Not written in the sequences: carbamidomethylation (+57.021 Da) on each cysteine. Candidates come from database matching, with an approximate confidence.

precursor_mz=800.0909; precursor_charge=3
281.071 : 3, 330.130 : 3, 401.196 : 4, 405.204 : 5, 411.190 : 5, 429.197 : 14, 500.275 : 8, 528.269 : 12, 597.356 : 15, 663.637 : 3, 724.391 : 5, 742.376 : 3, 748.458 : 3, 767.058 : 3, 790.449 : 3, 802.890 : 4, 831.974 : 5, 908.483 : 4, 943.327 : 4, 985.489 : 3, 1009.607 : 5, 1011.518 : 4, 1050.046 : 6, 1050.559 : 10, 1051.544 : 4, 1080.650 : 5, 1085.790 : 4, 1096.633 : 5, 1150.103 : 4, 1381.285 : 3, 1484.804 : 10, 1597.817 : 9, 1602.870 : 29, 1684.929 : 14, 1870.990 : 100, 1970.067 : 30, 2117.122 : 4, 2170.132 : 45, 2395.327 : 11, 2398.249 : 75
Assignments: 1009.61 -> y8+, 1080.65 -> y9+, 1484.80 -> y12+, 1684.93 -> y14+, 1870.99 -> y16+, 1970.07 -> y17+, 1050.05 -> y18++, 2170.13 -> y19+, 1150.10 -> y20++, 429.20 -> b4+, 528.27 -> b5+, 790.45 -> y13-H2O++, 411.19 -> b4-H2O+, 500.28 -> a5+, 2398.25 -> precursor+, 330.13 -> int. EAE
Best match: VEAEVGESLFQEAHEVVLK(hib)AK 0.35
Observed mass: 2397.251 Da

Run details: Source species: Mus musculus. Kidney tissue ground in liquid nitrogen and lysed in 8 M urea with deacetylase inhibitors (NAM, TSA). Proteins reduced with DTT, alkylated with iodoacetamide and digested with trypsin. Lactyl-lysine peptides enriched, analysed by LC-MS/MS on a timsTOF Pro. Conditions of this sample: material: kidney. Protease for the digest: trypsin. These spectra were measured on timsTOF Pro. These are deconvoluted peaks, so an ion of higher charge, the precursor included, can appear at its 1+ m/z.